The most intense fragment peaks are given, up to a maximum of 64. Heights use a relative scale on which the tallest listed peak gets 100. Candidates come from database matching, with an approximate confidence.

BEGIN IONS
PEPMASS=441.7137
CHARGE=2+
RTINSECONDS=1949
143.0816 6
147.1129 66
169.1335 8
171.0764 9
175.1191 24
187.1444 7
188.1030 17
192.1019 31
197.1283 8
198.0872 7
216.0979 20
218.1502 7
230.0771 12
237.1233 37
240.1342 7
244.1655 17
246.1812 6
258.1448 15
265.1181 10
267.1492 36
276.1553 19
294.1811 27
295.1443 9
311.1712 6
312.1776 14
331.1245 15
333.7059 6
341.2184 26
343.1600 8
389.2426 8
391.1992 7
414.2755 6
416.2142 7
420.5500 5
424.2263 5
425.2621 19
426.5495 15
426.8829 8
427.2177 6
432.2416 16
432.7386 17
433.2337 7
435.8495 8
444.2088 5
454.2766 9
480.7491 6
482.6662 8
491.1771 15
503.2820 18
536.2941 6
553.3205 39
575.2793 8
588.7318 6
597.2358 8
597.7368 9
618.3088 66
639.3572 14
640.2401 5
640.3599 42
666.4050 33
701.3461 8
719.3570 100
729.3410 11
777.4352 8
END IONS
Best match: YTDNIEK
P(correct): 99%
Modifications: none | Error: -0.2 ppm | Protein: BCL-6 corepressor (Bcor, Q8CGN4) | Protein positions: 1353-1359 | Organism: Mus musculus | Observed mass: 881.413 Da | Order taken from the database: none
Matched peaks:
y_6 719.3570
y_1 147.1129
y_5 618.3088
a_2 237.1233
y_2 276.1553
y_4 503.2820
y_2-H2O 258.1448
TDN internal 331.1245
b_2 265.1181
DNI internal 343.1600
y_6-H2O 701.3461
y_3 389.2426
TDNI internal 444.2088

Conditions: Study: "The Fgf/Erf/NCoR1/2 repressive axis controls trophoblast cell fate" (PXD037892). Sample origin: Mus musculus. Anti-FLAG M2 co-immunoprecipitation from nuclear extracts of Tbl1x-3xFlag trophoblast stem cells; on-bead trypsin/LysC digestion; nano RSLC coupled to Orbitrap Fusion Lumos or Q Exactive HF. Conditions of this sample: strain: TSGFP trophoblast stem cell line; material: trophoblast stem cells; genotype: Tbl1x-3xFlag overexpression; treatment: PD0325901; dose: 3 µM; extract: anti-FLAG co-immunoprecipitation of nuclear extract, on-bead digest; method: Orbitrap Fusion Lumos. The protease used was trypsin. Peptide fragmentation: HCD.